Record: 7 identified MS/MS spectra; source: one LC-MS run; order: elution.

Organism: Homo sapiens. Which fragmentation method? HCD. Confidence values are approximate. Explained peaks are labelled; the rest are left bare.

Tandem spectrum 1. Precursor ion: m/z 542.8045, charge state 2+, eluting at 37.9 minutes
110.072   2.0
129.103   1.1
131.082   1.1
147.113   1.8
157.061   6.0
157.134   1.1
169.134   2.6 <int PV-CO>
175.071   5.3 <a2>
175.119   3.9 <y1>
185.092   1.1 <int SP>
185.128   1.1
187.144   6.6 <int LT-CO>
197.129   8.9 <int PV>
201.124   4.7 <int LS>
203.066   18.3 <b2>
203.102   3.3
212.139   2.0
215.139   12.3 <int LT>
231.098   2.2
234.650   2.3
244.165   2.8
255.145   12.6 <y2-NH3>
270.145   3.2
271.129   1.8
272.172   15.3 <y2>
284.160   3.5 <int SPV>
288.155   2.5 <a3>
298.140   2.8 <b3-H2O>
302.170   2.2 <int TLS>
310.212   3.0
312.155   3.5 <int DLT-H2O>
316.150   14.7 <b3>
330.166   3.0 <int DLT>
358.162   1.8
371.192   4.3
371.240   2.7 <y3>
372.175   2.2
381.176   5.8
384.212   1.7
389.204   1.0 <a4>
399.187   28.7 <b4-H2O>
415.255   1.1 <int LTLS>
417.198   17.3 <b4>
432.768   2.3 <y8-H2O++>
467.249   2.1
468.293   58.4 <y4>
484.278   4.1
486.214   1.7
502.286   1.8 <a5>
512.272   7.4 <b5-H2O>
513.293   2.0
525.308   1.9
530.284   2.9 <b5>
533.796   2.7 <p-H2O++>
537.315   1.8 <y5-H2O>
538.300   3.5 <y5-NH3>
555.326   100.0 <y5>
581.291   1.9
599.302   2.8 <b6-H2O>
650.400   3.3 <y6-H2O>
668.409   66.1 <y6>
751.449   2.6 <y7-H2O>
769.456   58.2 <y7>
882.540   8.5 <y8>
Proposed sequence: SDLTLSPVPR
Probability correct: 99%
Could also be: n/a
Matched intensity: 89%; Source protein: Transcription factor Gibbin (AHDC1, Q5TGY3); Position in protein: 1544-1553; Organism: Homo sapiens

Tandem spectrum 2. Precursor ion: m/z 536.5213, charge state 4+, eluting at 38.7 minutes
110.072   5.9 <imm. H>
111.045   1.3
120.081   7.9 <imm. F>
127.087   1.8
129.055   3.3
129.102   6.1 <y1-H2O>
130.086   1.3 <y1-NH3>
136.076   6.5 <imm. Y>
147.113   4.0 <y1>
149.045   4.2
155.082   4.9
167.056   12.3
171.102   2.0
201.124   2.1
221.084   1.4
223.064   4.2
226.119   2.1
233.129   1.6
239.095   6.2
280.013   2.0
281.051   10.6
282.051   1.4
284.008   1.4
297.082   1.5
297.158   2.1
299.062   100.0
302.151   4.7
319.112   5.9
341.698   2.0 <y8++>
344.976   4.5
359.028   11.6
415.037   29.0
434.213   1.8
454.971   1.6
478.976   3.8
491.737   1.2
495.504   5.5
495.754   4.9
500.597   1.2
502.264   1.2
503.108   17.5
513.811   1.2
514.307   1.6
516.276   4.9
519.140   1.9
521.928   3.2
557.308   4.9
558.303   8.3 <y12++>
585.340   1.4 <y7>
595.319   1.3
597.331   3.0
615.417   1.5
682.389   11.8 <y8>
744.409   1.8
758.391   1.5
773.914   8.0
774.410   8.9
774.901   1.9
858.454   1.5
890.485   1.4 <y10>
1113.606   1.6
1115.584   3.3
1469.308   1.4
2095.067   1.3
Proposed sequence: (+42.01)-AYRYPGFMPQAHPGLGGGPK
Probability correct: 90%
Could also be: n/a
Matched intensity: 15%; Source protein: Transcription factor Gibbin (AHDC1, Q5TGY3); Position in protein: 1563-1582; Organism: Homo sapiens

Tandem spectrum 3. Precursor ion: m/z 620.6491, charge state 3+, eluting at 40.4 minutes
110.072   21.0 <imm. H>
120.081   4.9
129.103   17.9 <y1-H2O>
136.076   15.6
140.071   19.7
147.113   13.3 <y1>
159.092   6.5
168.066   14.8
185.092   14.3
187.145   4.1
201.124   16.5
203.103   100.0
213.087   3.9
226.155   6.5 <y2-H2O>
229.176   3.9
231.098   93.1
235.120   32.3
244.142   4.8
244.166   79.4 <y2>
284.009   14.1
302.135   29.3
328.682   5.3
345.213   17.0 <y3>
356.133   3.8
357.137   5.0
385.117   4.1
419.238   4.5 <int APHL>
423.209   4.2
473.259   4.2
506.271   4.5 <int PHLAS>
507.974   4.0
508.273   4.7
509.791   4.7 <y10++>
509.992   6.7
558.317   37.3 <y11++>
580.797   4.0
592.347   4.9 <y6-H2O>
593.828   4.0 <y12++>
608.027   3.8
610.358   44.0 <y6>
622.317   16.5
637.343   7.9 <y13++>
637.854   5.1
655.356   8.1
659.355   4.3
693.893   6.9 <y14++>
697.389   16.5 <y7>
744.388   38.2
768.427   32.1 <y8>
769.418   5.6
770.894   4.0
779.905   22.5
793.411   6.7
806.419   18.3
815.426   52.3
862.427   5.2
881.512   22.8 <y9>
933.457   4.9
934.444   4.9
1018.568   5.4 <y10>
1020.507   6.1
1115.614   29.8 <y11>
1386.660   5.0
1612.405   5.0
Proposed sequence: (+42.01)-EAAC(+57.02)LSAPHLASPPATPK
Probability correct: 99%
Could also be: n/a
Matched intensity: 37%; Source protein: Transcription factor Gibbin (AHDC1, Q5TGY3); Position in protein: 1496-1513; Organism: Homo sapiens

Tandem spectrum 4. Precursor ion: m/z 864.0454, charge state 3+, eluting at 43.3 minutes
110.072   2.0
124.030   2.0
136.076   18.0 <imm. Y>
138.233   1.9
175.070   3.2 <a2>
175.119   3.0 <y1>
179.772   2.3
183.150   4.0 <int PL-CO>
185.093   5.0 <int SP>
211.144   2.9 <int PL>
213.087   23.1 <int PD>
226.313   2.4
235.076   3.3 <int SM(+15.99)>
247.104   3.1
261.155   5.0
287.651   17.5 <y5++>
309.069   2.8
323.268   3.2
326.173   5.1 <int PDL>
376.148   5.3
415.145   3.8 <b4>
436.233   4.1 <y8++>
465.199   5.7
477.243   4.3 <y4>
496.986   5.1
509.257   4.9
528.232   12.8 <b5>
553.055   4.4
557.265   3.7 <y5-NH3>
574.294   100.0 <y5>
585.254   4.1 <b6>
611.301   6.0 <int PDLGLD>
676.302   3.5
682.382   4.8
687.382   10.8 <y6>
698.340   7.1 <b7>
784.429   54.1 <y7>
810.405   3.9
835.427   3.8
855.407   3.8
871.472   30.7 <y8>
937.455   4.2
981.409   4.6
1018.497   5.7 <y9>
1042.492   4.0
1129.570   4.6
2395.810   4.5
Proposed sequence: DSPDLGLDYYSGDSSM(+15.99)SPLPSQSR
Probability correct: 90%
Could also be: n/a
Matched intensity: 78%; Source protein: Transcription factor Gibbin (AHDC1, Q5TGY3); Position in protein: 1308-1331; Organism: Homo sapiens

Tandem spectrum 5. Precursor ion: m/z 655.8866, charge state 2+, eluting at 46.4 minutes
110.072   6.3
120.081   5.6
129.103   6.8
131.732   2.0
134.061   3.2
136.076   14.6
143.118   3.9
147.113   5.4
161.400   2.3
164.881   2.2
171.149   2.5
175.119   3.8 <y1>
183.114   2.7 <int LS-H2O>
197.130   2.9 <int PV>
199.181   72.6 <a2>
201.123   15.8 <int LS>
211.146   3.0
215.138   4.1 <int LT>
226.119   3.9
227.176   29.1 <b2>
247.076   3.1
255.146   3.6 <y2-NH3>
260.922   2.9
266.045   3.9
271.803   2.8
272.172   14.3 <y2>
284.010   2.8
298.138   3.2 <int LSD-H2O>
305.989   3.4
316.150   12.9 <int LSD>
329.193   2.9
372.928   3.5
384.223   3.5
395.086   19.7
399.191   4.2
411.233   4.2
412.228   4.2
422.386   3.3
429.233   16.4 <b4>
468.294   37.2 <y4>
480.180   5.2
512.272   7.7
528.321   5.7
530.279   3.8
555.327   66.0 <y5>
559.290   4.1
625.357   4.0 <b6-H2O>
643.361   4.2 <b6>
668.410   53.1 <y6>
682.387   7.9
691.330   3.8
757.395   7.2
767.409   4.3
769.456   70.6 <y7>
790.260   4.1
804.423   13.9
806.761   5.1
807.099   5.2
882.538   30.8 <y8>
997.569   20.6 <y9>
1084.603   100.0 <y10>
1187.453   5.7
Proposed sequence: LLSDLTLSPVPR
Probability correct: 99%
Could also be: n/a
Matched intensity: 73%; Source protein: Transcription factor Gibbin (AHDC1, Q5TGY3); Position in protein: 1542-1553; Organism: Homo sapiens

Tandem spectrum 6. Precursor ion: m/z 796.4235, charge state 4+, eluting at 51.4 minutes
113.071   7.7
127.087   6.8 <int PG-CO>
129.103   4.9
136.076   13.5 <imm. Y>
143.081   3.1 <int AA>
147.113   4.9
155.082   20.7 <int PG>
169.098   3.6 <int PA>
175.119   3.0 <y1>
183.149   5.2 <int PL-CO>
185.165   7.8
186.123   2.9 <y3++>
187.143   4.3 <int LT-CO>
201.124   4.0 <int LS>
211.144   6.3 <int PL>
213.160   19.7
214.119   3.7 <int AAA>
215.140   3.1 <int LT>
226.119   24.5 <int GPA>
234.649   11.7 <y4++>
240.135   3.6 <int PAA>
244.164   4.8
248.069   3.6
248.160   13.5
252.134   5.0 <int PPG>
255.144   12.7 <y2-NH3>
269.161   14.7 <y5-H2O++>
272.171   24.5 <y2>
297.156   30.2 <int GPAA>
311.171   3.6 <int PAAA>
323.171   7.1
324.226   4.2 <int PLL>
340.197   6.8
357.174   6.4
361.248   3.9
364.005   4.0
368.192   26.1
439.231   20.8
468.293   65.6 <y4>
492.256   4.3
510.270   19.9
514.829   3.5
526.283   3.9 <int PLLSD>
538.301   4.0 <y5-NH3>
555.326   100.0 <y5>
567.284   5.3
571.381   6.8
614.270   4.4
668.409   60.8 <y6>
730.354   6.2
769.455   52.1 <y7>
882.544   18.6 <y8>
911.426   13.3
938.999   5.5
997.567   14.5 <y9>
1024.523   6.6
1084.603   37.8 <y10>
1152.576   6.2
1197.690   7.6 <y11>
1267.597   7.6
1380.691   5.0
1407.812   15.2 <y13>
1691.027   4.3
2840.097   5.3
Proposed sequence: ARPPGPPRGPAAAAAGYGC(+57.02)PLLSDLTLSPVPR
Probability correct: 90%
Could also be: n/a
Matched intensity: 71%; Source protein: Transcription factor Gibbin (AHDC1, Q5TGY3); Position in protein: 1522-1553; Organism: Homo sapiens

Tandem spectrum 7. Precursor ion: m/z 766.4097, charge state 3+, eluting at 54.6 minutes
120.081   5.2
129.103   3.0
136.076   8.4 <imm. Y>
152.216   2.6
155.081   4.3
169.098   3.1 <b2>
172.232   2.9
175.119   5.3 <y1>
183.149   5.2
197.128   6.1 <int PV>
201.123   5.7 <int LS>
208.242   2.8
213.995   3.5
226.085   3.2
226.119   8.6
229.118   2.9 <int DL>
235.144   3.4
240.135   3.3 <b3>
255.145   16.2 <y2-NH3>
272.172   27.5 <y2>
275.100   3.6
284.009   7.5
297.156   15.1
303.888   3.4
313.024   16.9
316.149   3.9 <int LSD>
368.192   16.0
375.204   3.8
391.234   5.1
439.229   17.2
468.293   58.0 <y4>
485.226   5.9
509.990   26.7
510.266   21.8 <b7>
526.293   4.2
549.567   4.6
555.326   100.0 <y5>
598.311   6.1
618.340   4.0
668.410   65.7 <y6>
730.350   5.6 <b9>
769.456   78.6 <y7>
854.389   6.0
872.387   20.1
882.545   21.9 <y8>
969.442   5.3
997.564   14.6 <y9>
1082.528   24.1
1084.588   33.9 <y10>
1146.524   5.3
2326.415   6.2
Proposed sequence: PAAAAAGYGC(+57.02)PLLSDLTLSPVPR
Probability correct: 90%
Could also be: n/a
Matched intensity: 66%; Source protein: Transcription factor Gibbin (AHDC1, Q5TGY3); Position in protein: 1531-1553; Organism: Homo sapiens